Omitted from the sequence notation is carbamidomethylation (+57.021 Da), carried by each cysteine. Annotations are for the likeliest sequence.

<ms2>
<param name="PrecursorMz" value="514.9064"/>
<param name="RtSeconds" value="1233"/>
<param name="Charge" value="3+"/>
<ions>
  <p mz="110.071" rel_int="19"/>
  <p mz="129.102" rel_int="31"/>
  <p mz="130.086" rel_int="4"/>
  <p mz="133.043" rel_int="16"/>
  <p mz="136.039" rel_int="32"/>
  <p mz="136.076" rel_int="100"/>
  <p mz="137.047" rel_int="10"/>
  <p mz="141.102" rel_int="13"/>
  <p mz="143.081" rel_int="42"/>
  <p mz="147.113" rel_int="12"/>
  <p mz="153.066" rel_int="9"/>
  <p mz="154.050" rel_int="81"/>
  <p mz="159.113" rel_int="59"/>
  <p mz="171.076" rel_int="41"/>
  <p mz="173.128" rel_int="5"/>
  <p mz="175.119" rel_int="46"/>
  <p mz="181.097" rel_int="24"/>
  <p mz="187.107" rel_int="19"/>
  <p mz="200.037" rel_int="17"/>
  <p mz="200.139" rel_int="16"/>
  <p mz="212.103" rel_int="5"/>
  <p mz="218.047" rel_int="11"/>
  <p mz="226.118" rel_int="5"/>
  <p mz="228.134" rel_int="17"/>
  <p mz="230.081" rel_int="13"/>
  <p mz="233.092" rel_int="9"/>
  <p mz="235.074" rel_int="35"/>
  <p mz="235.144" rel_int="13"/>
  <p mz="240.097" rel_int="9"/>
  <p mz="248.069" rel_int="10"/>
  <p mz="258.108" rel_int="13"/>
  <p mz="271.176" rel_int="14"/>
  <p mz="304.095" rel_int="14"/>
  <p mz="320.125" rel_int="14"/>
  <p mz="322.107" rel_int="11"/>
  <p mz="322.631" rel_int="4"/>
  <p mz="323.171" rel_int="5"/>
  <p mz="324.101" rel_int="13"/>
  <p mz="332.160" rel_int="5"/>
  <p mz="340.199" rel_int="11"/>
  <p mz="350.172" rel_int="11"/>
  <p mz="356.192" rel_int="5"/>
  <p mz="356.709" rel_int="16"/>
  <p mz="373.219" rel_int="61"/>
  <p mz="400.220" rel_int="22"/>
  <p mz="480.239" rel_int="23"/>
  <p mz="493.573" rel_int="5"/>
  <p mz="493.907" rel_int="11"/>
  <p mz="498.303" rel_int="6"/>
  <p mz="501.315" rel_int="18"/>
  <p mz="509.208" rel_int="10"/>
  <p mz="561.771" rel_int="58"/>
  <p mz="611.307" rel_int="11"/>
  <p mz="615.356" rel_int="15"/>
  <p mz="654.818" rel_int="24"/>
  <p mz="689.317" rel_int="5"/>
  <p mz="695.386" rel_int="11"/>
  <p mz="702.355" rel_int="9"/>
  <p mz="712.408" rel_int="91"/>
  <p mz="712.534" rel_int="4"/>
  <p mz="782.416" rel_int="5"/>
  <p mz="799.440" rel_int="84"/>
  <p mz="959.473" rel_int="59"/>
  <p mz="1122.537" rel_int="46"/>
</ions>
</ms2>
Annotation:
ion	m/z
y1 +R	175.119
y3 +PT	373.219
y4 +K	501.315
y5 +N	615.356
y6 +P	712.408
y6^2	356.709
y7 +S	799.440
y7^2	400.220
y8 +C	959.473
y8^2	480.239
y9 +Y	1122.537
y9^2	561.771
y10^2 +V	611.307
y11^2 +S	654.818
b2 +SM[Oxidation]	235.074
b3 +S	322.107
y3-NH3	356.192
y6-NH3	695.386
y7-NH3	782.416
b2-CH4SO	171.076
b3-CH4SO	258.108
b3-H2O	304.095
parent-CH4SO^3	493.573
int(SV-CO)	159.113
int(SV)	187.107
int(PN)	212.103
int(CS)	248.069
int(YC)	324.101
int(SVY-H2O)	332.160
int(PNK)	340.199
int(SVY)	350.172
Imm-C(cam)	133.043
Imm-Y	136.076
Best hit: SM[Oxidation]SVYCSPNKPTR, probability 99%
Modified residues: oxidation on M2
Precursor mass error: +0.5 ppm
Share of listed intensity explained: 67%
Protein: Calcium-transporting ATPase (MEDL_15217, A0A8S3R0W7)
Protein's organism: Mytilus edulis
Precursor neutral mass: 1541.697 Da
Stretches of unproven order: S1-M2, P11-T12

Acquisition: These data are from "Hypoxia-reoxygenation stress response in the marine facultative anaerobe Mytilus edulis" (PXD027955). Derived from Mytilus edulis. Peptides were produced with trypsin as the protease. Measured on Q Exactive.